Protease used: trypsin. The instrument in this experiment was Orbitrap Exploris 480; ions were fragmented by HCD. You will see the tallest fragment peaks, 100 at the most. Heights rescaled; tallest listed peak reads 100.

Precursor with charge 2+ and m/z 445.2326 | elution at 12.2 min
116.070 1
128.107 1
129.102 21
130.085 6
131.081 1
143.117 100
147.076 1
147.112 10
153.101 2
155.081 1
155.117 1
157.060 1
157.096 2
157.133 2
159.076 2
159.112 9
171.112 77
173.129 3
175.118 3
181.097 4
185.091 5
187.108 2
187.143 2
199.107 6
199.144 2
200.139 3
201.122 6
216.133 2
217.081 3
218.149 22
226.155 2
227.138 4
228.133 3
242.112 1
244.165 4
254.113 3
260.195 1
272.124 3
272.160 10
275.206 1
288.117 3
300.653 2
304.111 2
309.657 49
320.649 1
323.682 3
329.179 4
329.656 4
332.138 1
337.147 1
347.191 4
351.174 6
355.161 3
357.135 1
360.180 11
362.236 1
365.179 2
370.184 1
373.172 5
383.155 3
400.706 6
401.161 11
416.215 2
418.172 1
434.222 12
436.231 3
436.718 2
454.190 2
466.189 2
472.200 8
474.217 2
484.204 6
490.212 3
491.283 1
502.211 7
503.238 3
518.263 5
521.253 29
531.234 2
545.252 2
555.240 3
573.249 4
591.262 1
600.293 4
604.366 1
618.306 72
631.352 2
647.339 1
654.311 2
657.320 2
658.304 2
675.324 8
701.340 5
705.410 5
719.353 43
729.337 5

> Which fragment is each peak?
| m/z | ion |
|---|---|
| 143.117 | a2 |
| 171.112 | b2 |
| 618.306 | y6 |
| 309.657 | y6++ |
| 719.353 | y7 |
| 521.253 | y5 |
| 218.149 | y2 |
| 129.102 | y1-H2O |
| 434.222 | y4 |
| 360.180 | y7++ |
| 401.161 | int PSSE |
| 272.160 | b3 |
| 147.112 | y1 |
| 472.200 | int PSSEA |
| 130.085 | y1-NH3 |
| 351.174 | y7-H2O++ |
| 201.122 | y2-NH3 |
| 199.107 | int TP |
| 400.706 | y8-H2O++ |
| 701.340 | y7-H2O |
| 373.172 | int TPSS |
| 185.091 | int PS |
| 600.293 | y6-H2O |
| 181.097 | int TP-H2O |
| 347.191 | y3 |
| 244.165 | a3 |
| 329.179 | y3-H2O |
| 272.124 | int PSS |
| 288.117 | int SEA |
| 217.081 | int SE |
| 436.231 | prec-H2O++ |
| 254.113 | int PSS-H2O |
| 503.238 | y5-H2O |
| 200.139 | y2-H2O |
| 436.718 | prec-NH3++ |
| 304.111 | int SSE |
| 153.101 | b2-H2O |
| 157.096 | int PS-CO |
| 654.311 | b7-H2O |
| 416.215 | y4-H2O |
| 300.653 | y6-H2O++ |

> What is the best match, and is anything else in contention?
{"AVTPSSEAK": 0.99}

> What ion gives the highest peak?
m/z 143.117 is due to a2, that is, the first 2 residues (AV), charge 1+, minus CO.

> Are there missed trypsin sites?
No, none.

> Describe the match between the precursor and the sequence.
Theoretical m/z 445.2349; mass error -5.2 ppm.